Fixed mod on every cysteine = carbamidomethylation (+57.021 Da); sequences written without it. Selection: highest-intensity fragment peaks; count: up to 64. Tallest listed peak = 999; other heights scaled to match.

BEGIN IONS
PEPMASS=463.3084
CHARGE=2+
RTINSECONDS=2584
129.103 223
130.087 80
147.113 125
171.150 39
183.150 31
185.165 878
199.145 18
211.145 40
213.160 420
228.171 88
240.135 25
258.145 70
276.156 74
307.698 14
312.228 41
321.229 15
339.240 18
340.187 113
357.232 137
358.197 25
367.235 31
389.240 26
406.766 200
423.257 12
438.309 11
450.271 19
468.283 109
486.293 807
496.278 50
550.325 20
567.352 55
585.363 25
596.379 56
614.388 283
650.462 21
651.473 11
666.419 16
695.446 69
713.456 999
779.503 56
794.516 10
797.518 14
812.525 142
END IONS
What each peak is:
  129.103 y1-18
  130.087 y1-17
  147.113 y1
  171.150 internal VV-28
  183.150 internal PL-28
  185.165 a2
  199.145 internal VV
  211.145 internal PL
  213.160 b2
  228.171 internal VK
  258.145 y2-18
  276.156 y2
  307.698 y5^2
  312.228 b3
  339.240 internal KPL
  340.187 internal PLE
  357.232 y6^2
  389.240 y3
  406.766 y7^2
  438.309 internal VKPL
  468.283 y4-18
  486.293 y4
  596.379 y5-18
  614.388 y5
  650.462 b6
  695.446 y6-18
  713.456 y6
  779.503 b7
  794.516 y7-18
  812.525 y7
Possible identities: {"LVVKPLEK": "99%"}
Theoretical neutral mass: 924.6008 Da | Explained intensity: 94% | From protein: Ubiquitin-like protein 4A (UBL4A, P11441) | Position in protein: 69-76 | Protein's organism: Homo sapiens | Observed mass: 924.602 Da | Order not shown by the fragments: none

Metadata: Sample species: Homo sapiens. Tandem mass spectra were obtained by HCD.